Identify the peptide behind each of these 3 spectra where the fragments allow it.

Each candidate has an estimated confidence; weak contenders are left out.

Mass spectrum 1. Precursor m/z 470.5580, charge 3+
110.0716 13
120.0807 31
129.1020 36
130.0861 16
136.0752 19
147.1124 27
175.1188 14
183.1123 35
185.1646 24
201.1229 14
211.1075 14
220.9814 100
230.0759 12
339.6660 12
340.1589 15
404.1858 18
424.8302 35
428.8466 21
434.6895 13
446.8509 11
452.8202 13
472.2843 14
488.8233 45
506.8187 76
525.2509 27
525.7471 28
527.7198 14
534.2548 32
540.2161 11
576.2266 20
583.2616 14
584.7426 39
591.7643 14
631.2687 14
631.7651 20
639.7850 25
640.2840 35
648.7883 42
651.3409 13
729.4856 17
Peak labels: 147.11 is y1 +K, 534.25 is y9^2, 591.76 is y10^2 +D, 648.79 is y11^2 +N, 129.10 is y1-H2O, 130.09 is y1-NH3, 201.12 is y2-NH3, 525.25 is y9-H2O^2, 525.75 is y9-NH3^2, 583.26 is y10-NH3^2, 639.79 is y11-H2O^2, 640.28 is y11-NH3^2, 211.11 is b2-NH3
Ranked matches:
1) LNDLEEALQQAK plus a calcium ion in place of two protons (+37.947 Da), site not determined	low, 40%

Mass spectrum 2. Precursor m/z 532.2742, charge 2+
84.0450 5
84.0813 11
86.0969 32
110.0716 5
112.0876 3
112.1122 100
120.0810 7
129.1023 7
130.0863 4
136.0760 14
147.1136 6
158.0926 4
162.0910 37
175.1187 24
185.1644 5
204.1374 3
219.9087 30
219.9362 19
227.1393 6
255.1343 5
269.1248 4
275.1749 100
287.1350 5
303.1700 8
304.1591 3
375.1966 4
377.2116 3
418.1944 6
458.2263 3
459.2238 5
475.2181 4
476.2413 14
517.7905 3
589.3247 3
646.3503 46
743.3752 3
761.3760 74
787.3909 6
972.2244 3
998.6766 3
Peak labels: 175.12 is y1 +R, 304.16 is y2 +E, 375.20 is y3 +A, 476.24 is y4 +T, 589.32 is y5 +L, 646.35 is y6 +G, 761.38 is y7 +D, 303.17 is b2 +[Delta:H(2)C(2)]-YL, 418.19 is b3 +D, 475.22 is b4 +G, 158.09 is y1-NH3, 287.14 is y2-NH3, 459.22 is y4-NH3, 743.38 is y7-H2O, 162.09 is a1, 275.17 is a2, 84.05 is E-H2O immonium, 86.10 is L/I immonium, 112.09 is R-NH3 immonium, 136.08 is Y immonium
Ranked matches:
1) [Delta:H(2)C(2)]-YLDGLTAER	high, 85%
Mods: an acetaldehyde adduct on the N-terminus
Share of listed intensity explained: 63%
Residues whose order the peaks leave open: Y1-L2

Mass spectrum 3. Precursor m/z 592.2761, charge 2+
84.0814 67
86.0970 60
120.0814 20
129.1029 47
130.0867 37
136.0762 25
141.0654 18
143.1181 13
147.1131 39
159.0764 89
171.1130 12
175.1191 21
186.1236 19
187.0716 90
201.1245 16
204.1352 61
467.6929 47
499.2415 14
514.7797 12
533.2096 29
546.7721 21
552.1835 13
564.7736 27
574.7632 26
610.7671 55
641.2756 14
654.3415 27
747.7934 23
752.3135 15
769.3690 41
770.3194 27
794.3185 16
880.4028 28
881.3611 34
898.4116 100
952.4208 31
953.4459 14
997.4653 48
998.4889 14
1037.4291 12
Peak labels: 147.11 is y1 +K, 204.14 is y2 +G, 769.37 is y7, 898.41 is y8 +E, 997.47 is y9 +V, 499.24 is y9^2, 187.07 is b2 +DA, 552.18 is b5 +VED[Cation:Na], 794.32 is b7 +LE, 881.36 is b8 +S, 1037.43 is b10 +VG, 129.10 is y1-H2O, 130.09 is y1-NH3, 186.12 is y2-H2O, 880.40 is y8-H2O, 159.08 is a2, 143.12 is internal AV-CO, 171.11 is internal AV, 84.08 is K-NH3 immonium, 86.10 is L/I immonium
Ranked matches:
1) DAVEDLESVGK + a sodium ion in place of a proton (+21.982 Da) (site open)	high, 90%

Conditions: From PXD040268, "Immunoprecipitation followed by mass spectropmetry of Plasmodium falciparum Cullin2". Organism of origin: Plasmodium falciparum 3D7. The digestion used trypsin. The instrument in this experiment was Q Exactive HF; ions were fragmented by HCD.